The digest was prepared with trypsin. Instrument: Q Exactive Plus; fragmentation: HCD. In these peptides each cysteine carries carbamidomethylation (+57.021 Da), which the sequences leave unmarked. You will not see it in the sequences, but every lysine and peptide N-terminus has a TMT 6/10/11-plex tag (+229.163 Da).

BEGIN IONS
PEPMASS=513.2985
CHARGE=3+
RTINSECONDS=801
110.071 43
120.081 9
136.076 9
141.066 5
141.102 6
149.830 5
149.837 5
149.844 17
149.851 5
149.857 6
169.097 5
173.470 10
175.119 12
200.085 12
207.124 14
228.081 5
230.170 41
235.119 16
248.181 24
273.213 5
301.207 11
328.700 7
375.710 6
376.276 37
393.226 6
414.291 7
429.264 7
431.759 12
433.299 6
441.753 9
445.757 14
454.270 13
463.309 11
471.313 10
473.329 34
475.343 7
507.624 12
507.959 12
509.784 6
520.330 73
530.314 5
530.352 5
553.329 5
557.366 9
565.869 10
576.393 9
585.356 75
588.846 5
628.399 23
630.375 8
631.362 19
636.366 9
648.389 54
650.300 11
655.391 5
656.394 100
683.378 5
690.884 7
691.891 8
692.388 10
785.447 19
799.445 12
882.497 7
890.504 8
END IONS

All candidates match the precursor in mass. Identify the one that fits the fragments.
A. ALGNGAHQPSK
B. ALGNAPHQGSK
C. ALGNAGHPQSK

ALGNAPHQGSK, listed as B. Matched b and y ion counts: 6 for A, 16 for B and 9 for C.

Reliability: near certain
Interpreted peaks: 376.276 y1, 463.309 y2, 520.330 y3, 648.389 y4, 785.447 y5, 393.226 y5++, 882.497 y6, 441.753 y6++, 301.207 b1, 414.291 b2, 471.313 b3, 585.356 b4, 656.394 b5, 890.504 b7, 445.757 b7++, 509.784 b8++, 630.375 y4-H2O, 631.362 y4-NH3, 273.213 a1, 628.399 a5, 507.624 precursor-NH3+++, 141.102 internal AP-CO, 169.097 internal AP, 207.124 internal PH-CO, 235.119 internal PH, 110.071 imm H, 230.170 intact tag, 507.959 precursor-NH3+++ M+1